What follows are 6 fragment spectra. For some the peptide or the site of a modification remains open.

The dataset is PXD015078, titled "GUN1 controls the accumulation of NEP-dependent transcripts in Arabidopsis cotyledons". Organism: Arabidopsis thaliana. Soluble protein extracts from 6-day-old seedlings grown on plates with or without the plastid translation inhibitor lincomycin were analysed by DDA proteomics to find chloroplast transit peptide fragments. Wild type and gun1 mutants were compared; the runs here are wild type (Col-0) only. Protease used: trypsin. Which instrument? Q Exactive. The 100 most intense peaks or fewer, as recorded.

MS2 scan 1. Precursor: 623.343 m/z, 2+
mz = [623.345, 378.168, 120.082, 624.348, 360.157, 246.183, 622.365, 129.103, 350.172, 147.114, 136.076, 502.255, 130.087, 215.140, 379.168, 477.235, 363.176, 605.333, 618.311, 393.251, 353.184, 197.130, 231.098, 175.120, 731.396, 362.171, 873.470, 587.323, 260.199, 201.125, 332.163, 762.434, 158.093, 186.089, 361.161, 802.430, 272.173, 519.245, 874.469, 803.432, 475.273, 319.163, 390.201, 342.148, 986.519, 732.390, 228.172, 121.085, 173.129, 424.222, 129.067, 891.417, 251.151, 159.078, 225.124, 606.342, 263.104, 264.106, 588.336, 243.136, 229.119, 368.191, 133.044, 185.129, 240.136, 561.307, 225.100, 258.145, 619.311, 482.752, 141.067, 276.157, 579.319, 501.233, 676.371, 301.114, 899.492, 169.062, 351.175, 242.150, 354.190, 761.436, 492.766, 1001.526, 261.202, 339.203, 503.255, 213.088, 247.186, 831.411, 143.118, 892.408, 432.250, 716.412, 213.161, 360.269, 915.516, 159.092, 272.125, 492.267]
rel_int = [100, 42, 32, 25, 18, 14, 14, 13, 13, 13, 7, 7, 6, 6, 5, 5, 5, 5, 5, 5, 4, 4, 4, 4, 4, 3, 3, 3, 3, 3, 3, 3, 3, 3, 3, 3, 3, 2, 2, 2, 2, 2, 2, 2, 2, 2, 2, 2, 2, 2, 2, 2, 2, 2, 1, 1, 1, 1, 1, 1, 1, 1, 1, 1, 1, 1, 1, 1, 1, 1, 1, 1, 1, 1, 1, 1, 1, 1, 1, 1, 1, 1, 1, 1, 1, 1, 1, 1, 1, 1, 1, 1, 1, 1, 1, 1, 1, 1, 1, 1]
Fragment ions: 129.103 (y1-H2O), 130.087 (y1-NH3), 147.114 (y1), 215.140 (a2), 225.124 (b2-H2O), 243.136 (b2), 258.145 (y2-H2O), 276.157 (y2), 353.184 (b3-H2O), 354.190 (b3-H2O M+1), 390.201 (y3), 424.222 (b4-H2O), 492.267 (y9-H2O^2), 492.766 (y9-H2O^2 M+1), 501.233 (y4-H2O), 519.245 (y4), 618.311 (y5), 619.311 (y5 M+1), 731.396 (y6), 802.430 (y7), 803.432 (y7 M+1), 873.470 (y8), 874.469 (y8 M+1), 1001.526 (y9)
Peptide matches:
1. ELQAAIVENEK as its M+2 isotope (0.90)
Modifications: none; Chemical formula: C53H90N14O20; Theoretical neutral mass: 1242.6456 Da; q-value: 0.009; Order not shown by the fragments: E1-L2

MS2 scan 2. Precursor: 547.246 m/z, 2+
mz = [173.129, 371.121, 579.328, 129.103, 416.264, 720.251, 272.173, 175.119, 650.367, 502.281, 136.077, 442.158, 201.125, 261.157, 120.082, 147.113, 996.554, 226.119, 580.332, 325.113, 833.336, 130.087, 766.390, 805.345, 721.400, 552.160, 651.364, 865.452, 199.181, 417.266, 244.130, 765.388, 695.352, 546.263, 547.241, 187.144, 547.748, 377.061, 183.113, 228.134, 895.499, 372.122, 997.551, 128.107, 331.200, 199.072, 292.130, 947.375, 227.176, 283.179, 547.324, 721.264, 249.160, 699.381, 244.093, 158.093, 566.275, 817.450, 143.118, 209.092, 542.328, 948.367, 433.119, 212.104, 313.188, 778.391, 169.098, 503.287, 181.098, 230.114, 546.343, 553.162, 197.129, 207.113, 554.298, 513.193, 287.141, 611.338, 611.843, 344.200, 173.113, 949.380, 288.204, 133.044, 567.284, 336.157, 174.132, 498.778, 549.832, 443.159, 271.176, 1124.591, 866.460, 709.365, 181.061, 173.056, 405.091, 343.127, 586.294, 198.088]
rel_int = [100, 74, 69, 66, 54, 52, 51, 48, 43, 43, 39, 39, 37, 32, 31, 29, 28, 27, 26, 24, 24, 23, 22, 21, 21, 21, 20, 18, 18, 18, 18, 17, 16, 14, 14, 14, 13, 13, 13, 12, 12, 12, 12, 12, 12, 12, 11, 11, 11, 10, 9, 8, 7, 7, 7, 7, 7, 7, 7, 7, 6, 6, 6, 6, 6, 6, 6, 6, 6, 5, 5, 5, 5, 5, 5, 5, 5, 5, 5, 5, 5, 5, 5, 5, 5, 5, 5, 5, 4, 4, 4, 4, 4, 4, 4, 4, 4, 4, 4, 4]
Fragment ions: 120.082 (imm(F)), 129.103 (y1-H2O), 130.087 (y1-NH3), 133.044 (imm(C(cam))), 147.113 (y1), 181.061 (b2-CH4SO), 244.130 (y2-NH3), 261.157 (y2), 405.091 (b3), 542.328 (y5), 552.160 (b4), 553.162 (b4 M+1), 720.251 (b6), 805.345 (a7), 833.336 (b7), 947.375 (b8)
Peptide matches:
1. M(ox)D(-h2o)C(cam)FPALNK (0.90)
Modifications: oxidation on M1, dehydration on D2 and carbamidomethylation on C3; Chemical formula: C47H72N12O14S2; Theoretical neutral mass: 1092.4732 Da; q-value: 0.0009; Species: Arabidopsis thaliana; Order not shown by the fragments: M1-C3, P5-A6

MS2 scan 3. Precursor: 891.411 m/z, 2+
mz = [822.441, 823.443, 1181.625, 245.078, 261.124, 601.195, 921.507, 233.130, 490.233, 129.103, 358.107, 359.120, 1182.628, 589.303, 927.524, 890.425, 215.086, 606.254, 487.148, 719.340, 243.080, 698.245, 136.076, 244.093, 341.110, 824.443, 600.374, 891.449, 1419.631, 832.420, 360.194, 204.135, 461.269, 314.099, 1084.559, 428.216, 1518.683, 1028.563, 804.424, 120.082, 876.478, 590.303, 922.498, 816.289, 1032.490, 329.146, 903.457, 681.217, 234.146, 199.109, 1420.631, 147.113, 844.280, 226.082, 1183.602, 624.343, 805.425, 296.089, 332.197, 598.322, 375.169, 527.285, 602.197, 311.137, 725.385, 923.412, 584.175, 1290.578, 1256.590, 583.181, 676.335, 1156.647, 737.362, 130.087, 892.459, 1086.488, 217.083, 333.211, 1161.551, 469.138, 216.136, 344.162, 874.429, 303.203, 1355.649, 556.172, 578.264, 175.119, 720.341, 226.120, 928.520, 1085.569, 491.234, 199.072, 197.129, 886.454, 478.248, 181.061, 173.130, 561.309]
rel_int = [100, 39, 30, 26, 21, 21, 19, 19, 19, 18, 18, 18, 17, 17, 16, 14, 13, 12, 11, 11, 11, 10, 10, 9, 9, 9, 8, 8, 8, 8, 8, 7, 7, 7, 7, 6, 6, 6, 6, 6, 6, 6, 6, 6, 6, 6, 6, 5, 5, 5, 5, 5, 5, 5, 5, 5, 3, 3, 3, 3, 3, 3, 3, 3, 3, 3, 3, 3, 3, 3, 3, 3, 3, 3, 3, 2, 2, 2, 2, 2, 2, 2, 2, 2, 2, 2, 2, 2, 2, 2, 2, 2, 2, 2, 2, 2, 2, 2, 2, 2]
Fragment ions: 129.103 (y1-H2O), 130.087 (y1-NH3), 136.076 (imm(Y)), 147.113 (y1), 197.129 (int. VP), 199.109 (int. PT), 215.086 (a2), 216.136 (y2-H2O), 217.083 (int. DE-CO), 226.082 (int. EN-H2O), 233.130 (int. PY-CO), 234.146 (y2), 243.080 (b2), 244.093 (int. EN), 245.078 (int. DE), 261.124 (int. PY), 333.211 (y3), 341.110 (int. DEN-H2O), 358.107 (b3), 359.120 (int. DEN), 360.194 (int. PYV), 375.169 (int. NPY), 461.269 (y4), 469.138 (b4-H2O), 487.148 (b4), 490.233 (int. PTYQ), 491.234 (int. PTYQ M+1), 583.181 (b5-H2O), 584.175 (b5-NH3), 589.303 (int. PTYQV), 590.303 (int. PTYQV M+1), 601.195 (b5), 602.197 (b5 M+1), 624.343 (y5), 676.335 (int. PTYQVS), 681.217 (b6-NH3), 698.245 (b6), 725.385 (y6), 804.424 (y7-H2O), 805.425 (y7-H2O M+1), 822.441 (y7), 823.443 (y7 M+1), 824.443 (y7 M+2), 844.280 (b7-NH3), 921.507 (y8), 1084.559 (y9), 1085.569 (y9 M+1), 1181.625 (y10), 1182.628 (y10 M+1)
Peptide matches:
1. C(pyrocam)VDENPYVPTYQVSK (0.75)

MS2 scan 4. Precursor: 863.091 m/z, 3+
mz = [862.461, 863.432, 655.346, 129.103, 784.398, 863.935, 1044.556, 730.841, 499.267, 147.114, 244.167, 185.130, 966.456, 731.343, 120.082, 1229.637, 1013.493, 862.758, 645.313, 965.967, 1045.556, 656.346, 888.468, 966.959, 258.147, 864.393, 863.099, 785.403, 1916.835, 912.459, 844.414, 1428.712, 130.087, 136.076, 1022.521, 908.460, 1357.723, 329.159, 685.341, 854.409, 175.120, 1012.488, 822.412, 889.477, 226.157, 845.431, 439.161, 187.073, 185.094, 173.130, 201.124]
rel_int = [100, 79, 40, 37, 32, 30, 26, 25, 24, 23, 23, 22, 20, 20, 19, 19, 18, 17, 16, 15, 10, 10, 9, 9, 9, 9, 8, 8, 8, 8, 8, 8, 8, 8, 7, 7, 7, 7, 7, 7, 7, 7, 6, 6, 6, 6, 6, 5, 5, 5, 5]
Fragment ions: 129.103 (y1-H2O), 130.087 (y1-NH3), 147.114 (y1), 226.157 (y2-H2O), 244.167 (y2), 439.161 (int. HEGD), 499.267 (b4), 655.346 (y6), 656.346 (y6 M+1), 685.341 (b5), 730.841 (b12^2), 731.343 (b12^2 M+1), 822.412 (b6), 908.460 (b15^2), 965.967 (b16^2), 1012.488 (y9), 1013.493 (y9 M+1), 1022.521 (b8)
Peptide matches:
1. DRNLWHLSHEGDLLEDPANEPK as its M+2 isotope (0.90)
Modifications: none; Chemical formula: C112H169N33O38; Theoretical neutral mass: 2584.2306 Da; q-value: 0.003; Order not shown by the fragments: D1-L4, L7-S8, H9-D12, L14-E15, P17-E20

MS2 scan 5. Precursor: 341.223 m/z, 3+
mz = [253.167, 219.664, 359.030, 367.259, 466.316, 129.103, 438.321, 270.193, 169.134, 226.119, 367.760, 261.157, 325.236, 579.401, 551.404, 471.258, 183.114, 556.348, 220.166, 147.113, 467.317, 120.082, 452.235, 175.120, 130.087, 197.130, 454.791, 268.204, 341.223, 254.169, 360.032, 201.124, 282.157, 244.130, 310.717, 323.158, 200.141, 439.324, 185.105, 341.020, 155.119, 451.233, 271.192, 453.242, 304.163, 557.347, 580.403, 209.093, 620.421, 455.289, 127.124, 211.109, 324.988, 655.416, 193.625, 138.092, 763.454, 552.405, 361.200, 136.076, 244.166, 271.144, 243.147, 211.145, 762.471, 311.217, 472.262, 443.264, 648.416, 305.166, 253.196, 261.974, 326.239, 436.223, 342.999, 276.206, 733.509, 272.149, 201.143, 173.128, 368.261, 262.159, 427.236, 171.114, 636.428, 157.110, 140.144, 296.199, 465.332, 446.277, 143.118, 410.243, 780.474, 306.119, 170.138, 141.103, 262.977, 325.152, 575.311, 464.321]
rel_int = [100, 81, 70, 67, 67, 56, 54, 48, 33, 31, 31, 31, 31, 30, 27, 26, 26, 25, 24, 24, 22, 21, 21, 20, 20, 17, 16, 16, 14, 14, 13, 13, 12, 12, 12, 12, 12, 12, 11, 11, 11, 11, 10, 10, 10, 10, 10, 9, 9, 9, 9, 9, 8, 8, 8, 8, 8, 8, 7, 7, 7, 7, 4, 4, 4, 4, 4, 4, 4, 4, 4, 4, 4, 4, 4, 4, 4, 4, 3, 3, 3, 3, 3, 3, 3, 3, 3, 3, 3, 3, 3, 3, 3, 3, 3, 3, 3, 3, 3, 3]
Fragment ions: 129.103 (y1-H2O), 130.087 (y1-NH3), 147.113 (y1), 175.120 (b3-H2O^2), 243.147 (y2-H2O), 244.130 (y2-NH3), 253.167 (b2-NH3), 254.169 (b2-NH3 M+1), 261.157 (y2), 262.159 (y2 M+1), 270.193 (b2), 296.199 (int. VLT(-h2o)), 341.223 (precursor^3), 410.243 (int. LT(-h2o)VN), 438.321 (a4), 439.324 (a4 M+1), 443.264 (y4), 446.277 (y8-NH3^2), 454.791 (y8^2), 455.289 (y8^2 M+1), 466.316 (b4), 467.317 (b4 M+1), 551.404 (a5), 552.405 (a5 M+1), 556.348 (y5), 557.347 (y5 M+1), 579.401 (b5), 580.403 (b5 M+1), 655.416 (y6)
Peptide matches:
1. IRPVLT(-h2o)VNK (0.90)
Modifications: dehydration on T6; Chemical formula: C47H84N14O11; Theoretical neutral mass: 1020.6444 Da; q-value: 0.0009; Order not shown by the fragments: T6-V7

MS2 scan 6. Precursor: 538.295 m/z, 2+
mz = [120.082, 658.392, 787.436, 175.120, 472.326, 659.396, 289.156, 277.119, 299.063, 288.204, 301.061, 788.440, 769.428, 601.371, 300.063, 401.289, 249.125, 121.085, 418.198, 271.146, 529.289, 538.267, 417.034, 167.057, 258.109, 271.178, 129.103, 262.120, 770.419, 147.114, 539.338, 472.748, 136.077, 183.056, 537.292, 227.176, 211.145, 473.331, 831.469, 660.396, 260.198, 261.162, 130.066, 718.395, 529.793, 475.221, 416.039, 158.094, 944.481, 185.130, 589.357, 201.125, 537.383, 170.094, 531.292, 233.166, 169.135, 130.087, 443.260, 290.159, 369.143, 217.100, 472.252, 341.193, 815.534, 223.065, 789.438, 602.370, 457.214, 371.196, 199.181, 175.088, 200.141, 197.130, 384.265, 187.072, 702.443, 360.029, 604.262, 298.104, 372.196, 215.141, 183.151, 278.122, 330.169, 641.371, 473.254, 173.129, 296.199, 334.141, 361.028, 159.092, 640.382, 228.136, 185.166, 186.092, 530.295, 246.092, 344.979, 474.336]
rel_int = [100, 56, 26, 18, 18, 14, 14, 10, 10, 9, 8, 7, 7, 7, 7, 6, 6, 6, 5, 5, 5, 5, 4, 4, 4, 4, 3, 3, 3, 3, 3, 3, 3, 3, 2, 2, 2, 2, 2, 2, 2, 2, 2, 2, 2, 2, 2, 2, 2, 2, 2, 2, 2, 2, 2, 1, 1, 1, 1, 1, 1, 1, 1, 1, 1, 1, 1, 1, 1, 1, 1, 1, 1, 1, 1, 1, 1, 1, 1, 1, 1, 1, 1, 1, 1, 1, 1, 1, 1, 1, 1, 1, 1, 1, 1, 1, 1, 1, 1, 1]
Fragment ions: 120.082 (imm(F)), 121.085 (imm(F) M+1), 158.094 (y1-NH3), 175.120 (y1), 185.130 (int. AL), 187.072 (int. EG), 199.181 (int. LL-CO), 227.176 (int. LL), 249.125 (int. FE-CO), 258.109 (int. GEA), 261.162 (a2), 271.146 (b2-H2O), 271.178 (y2-NH3), 277.119 (int. FE), 278.122 (int. FE M+1), 288.204 (y2), 289.156 (b2), 290.159 (b2 M+1), 334.141 (int. FEG), 371.196 (int. GEAL), 384.265 (y3-NH3), 401.289 (y3), 418.198 (b3), 457.214 (b4-H2O), 472.326 (y4), 473.331 (y4 M+1), 474.336 (y4 M+2), 475.221 (b4), 529.289 (precursor-H2O^2), 529.793 (precursor-H2O^2 M+1), 530.295 (precursor-H2O^2 M+2), 601.371 (y5), 602.370 (y5 M+1), 604.262 (b5), 640.382 (y6-H2O), 641.371 (y6-NH3), 658.392 (y6), 659.396 (y6 M+1), 660.396 (y6 M+2), 769.428 (y7-H2O), 787.436 (y7), 788.440 (y7 M+1), 789.438 (y7 M+2)
Peptide matches:
1. (fo)-IFEGEALLR (0.85)
Modifications: formylation on the N-terminus; Chemical formula: C49H78N12O15; Theoretical neutral mass: 1074.5710 Da; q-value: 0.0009; Order not shown by the fragments: I1-F2